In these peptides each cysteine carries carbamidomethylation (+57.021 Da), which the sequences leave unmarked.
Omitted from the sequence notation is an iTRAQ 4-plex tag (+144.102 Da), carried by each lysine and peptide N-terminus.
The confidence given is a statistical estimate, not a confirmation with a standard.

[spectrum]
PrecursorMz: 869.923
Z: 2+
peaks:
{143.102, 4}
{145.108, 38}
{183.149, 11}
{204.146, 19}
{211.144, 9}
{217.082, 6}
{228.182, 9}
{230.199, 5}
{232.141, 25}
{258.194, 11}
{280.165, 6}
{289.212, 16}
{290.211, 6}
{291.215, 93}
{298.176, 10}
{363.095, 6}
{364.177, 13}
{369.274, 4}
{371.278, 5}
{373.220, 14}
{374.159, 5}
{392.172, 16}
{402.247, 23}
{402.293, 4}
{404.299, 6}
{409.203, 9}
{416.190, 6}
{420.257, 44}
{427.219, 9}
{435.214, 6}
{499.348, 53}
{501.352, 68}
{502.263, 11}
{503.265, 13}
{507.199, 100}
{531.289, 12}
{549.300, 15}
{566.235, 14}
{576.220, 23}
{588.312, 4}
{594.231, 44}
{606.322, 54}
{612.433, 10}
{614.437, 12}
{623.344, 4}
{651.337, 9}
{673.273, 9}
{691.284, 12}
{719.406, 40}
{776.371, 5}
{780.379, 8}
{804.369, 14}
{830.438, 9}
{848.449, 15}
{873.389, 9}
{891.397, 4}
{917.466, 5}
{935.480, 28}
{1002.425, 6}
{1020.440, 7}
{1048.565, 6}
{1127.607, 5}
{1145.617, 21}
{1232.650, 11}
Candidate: SCDSPLSELGEEK [very high, 99%]
Elemental formula: C66[13C]6H119N17[15N]2O28S; Theoretical neutral mass: 1737.8335 Da; Intensity explained: 73%; Bond coverage: 12 of 12; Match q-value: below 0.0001; Source protein: A-kinase anchor protein 3 (Akap3, O88987); Residues: 698-710; Taxon: Mus musculus; Stretches of unproven order: none
Peak annotations:
tag ion	145.108
internal-PL-CO	183.149
a1+	204.146
internal-PL	211.144
internal-SE	217.082
b1+	232.141
internal-SPL-H2O	280.165
y1+	291.215
internal-SPL	298.176
internal-CDS	363.095
a2+	364.177
b2-H2O+	374.159
b2+	392.172
y2-H2O+	402.247
y2+	420.257
internal-PLSE	427.219
b3+	507.199
y3-H2O+	531.289
y3+	549.300
a4+	566.235
b4-H2O+	576.220
y4-H2O+	588.312
b4+	594.231
y4+	606.322
b5-H2O+	673.273
b5+	691.284
y5+	719.406
a6+	776.371
b6+	804.369
y6-H2O+	830.438
y6+	848.449
b7-H2O+	873.389
b7+	891.397
y7-H2O+	917.466
y7+	935.480
b8-H2O+	1002.425
b8+	1020.440
y8+	1048.565
y9-H2O+	1127.607
y9+	1145.617
y10+	1232.650

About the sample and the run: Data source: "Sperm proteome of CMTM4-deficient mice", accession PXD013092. The origin of the sample is Mus musculus. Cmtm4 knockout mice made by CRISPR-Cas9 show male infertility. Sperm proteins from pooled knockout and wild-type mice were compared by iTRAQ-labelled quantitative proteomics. Sample details: material: sperm; itraq mix: Cmtm4 knockout and wild type. Cleavage enzyme: trypsin. What were the spectra measured on? Q Exactive.